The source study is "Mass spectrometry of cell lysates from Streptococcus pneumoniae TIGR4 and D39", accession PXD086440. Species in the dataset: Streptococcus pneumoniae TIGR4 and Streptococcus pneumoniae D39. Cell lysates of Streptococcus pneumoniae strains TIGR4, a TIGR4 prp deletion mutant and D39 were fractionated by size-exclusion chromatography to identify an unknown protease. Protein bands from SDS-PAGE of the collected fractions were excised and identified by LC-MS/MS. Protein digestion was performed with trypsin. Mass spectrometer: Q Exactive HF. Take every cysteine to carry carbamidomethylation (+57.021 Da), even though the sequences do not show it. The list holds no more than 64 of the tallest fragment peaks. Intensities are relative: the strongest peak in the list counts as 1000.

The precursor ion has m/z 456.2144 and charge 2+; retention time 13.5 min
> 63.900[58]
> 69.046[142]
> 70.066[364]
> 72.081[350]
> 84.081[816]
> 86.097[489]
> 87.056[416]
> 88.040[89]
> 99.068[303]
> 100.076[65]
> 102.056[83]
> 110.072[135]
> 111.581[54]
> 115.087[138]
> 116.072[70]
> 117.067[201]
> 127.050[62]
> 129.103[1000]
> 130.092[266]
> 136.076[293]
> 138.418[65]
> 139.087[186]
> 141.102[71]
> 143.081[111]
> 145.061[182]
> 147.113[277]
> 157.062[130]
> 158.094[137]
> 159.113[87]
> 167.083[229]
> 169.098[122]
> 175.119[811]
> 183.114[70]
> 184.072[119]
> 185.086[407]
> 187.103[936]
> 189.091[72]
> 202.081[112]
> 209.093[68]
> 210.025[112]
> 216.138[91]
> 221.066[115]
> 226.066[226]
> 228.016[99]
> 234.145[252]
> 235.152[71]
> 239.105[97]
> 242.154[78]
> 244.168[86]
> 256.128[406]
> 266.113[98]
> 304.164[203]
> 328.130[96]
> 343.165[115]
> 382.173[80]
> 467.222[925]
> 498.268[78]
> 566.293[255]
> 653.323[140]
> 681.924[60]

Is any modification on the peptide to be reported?
No modifications to list.

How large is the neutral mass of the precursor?
Computed: 910.414 Da. Method: (m/z − 1.00728) × 2.

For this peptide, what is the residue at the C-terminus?
Residue: arginine (R).

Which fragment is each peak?
175.119: y1
304.164: y2
467.222: y3
566.293: y4
653.323: y5
145.061: b2
158.094: y1-NH3
127.050: b2-H2O
328.130: b4-H2O
117.067: a2
72.081: Imm-V
87.056: Imm-N
102.056: Imm-E
136.076: Imm-Y

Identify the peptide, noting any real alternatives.
GSNSVYER
ID confidence: high

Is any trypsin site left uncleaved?
None present.

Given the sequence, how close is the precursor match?
The calculated m/z equals 456.2145; accordingly, the error equals -0.2 ppm.